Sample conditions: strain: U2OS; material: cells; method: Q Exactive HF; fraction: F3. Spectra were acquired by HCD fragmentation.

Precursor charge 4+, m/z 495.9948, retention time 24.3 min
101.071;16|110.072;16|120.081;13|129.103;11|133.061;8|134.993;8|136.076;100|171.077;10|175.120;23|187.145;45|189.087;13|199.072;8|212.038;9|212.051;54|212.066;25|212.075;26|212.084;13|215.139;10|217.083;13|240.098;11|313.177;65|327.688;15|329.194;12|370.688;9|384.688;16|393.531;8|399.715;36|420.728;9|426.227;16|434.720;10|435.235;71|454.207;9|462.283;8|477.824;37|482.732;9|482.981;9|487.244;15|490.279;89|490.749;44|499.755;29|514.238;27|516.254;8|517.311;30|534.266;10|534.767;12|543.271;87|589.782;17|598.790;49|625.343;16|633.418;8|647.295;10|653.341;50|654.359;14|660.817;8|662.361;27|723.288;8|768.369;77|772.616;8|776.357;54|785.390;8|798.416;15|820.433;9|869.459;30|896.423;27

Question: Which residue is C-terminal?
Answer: Arginine [R].

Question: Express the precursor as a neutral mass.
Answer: (m/z − 1.00728) × 4 = 1979.950 Da.

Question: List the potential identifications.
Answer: LRGYYN[+0.9840]QSEAGSHTLQR
ID confidence: very strong

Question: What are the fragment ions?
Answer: 101.071 is immonium Q | 110.072 is immonium H | 136.076 is immonium Y | 175.120 is y1 | 187.145 is int TL-28 | 189.087 is int SE-28 | 199.072 is int SE-18 | 215.139 is int TL | 217.083 is int SE | 327.688 is y5^2+ | 384.688 is b6^2+ | 399.715 is y7^2+ | 426.227 is y8-18^2+ | 435.235 is y8^2+ | 462.283 is a4 | 490.279 is b4 | 490.749 is y9-18^2+ | 499.755 is y9^2+ | 517.311 is y4 | 534.266 is y10-18^2+ | 534.767 is y10-18^2+ isotope | 543.271 is y10^2+ | 598.790 is y11-17^2+ | 625.343 is a5 | 653.341 is b5 | 768.369 is b6 | 798.416 is y7 | 869.459 is y8 | 896.423 is b7

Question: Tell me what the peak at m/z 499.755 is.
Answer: The ion observed at m/z 499.755 is y9^2+. It represents the last 9 residues (EAGSHTLQR), charge 2+.

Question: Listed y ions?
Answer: y1, y4, y5, y7, y8, y9 and y10.

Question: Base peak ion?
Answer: The ion at m/z 136.076 is immonium Y, corresponding to the immonium ion of tyrosine.